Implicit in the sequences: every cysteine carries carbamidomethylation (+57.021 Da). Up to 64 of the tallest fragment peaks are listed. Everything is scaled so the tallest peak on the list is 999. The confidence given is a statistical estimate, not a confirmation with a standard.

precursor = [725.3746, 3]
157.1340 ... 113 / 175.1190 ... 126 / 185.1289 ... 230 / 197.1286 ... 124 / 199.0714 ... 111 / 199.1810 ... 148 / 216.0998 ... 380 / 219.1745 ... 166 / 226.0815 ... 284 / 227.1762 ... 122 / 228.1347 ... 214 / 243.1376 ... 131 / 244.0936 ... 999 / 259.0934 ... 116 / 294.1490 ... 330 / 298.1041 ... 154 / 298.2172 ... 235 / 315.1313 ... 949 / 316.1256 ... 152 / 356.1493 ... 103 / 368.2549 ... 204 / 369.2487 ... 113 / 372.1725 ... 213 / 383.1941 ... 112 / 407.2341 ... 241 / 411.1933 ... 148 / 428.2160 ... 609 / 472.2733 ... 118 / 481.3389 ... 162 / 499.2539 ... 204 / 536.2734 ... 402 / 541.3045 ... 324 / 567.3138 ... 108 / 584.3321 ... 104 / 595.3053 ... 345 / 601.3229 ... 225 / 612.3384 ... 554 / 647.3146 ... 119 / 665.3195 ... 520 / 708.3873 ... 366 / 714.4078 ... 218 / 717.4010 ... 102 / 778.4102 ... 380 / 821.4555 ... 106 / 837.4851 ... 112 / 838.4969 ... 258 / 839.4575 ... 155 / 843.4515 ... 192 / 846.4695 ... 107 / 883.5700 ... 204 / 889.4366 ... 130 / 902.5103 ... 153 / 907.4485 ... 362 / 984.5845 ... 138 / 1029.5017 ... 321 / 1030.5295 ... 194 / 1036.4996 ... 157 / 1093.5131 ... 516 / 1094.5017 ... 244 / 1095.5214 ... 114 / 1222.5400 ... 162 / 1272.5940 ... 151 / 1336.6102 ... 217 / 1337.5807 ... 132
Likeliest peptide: NEALIALLNEGEELEELM[Oxidation]K (prob. 99%)
Mods: oxidation on M18 | Chemical formula: C93H156N22O35S | Precursor error: +9.0 ppm | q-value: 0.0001 | Protein: Plastin-1 (PLS1, Q14651) | Protein positions: 247-265 | Organism: Homo sapiens
Matched peaks: 294.1490 y2 +M[Oxidation]K; 407.2341 y3 +L; 536.2734 y4 +E; 665.3195 y5 +E; 778.4102 y6 +L; 907.4485 y7 +E; 1036.4996 y8 +E; 1093.5131 y9 +G; 1336.6102 y11 +NE; 1030.5295 y18++; 244.0936 b2 +NE; 315.1313 b3 +A; 428.2160 b4 +L; 541.3045 b5 +I; 612.3384 b6 +A; 838.4969 b8 +LL; 601.3229 y5-CH4SO; 647.3146 y5-H2O; 714.4078 y6-CH4SO; 843.4515 y7-CH4SO; 889.4366 y7-H2O; 1272.5940 y11-CH4SO; 226.0815 b2-H2O; 298.1041 b3-NH3; 411.1933 b4-NH3; 595.3053 b6-NH3; 708.3873 b7-NH3; 216.0998 a2; 157.1340 internal AL-CO; 185.1289 internal AL; 199.1810 internal LI-CO; 227.1762 internal LI; 228.1347 internal LN; 259.0934 internal EE; 369.2487 internal ALIA

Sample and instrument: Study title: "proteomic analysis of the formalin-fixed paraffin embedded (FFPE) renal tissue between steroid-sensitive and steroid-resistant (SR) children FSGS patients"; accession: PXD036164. The sample is from Homo sapiens. The sample: material: kidney biopsy, formalin-fixed paraffin-embedded; clinical group: focal segmental glomerulosclerosis (children). Enzyme: trypsin. MS/MS on Q Exactive HF, fragmentation by HCD.